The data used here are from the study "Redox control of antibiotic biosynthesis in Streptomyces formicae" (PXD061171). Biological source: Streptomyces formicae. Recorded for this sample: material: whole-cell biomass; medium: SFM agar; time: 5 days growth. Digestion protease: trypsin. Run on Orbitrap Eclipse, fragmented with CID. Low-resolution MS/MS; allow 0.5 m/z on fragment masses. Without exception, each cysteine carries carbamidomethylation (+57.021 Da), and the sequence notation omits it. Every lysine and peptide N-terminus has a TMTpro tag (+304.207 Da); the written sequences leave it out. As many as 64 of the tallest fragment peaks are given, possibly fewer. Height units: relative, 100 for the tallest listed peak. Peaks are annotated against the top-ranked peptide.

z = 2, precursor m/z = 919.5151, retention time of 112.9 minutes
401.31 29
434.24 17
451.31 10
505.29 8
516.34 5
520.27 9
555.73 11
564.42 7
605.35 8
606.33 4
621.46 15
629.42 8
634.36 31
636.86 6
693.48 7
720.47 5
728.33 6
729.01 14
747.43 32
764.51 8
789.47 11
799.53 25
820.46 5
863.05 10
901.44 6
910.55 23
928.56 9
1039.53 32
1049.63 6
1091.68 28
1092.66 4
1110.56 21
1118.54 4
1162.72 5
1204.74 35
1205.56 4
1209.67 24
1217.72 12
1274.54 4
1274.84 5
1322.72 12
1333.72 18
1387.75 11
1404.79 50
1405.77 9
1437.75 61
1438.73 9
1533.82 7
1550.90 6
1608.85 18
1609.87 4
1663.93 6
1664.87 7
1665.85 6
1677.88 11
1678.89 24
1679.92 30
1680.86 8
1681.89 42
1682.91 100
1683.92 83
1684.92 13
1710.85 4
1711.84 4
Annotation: 401.31 [y3] | 434.24 [b1] | 505.29 [b2] | 516.34 [y4] | 629.42 [y5] | 634.36 [b3] | 747.43 [b4] | 799.53 [y7] | 928.56 [y8] | 1039.53 [b6] | 1091.68 [y9] | 1110.56 [b7] | 1204.74 [y10] | 1205.56 [y10 iso1] | 1209.67 [b8] | 1322.72 [b9] | 1333.72 [y11] | 1387.75 [y12-NH3] | 1404.79 [y12] | 1405.77 [y12 iso1] | 1437.75 [b10] | 1438.73 [b10 iso1] | 1533.82 [b11-NH3] | 1550.90 [b11] | 1663.93 [b12] | 1664.87 [b12 iso1]
Sequence: EAELYEAVLDLLR
Confidence: firm, 99%
Calculated mass: 1837.0158 Da
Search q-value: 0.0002
Taxon: Streptomyces formicae
Neutral mass: 1837.016 Da
Order taken from the database: none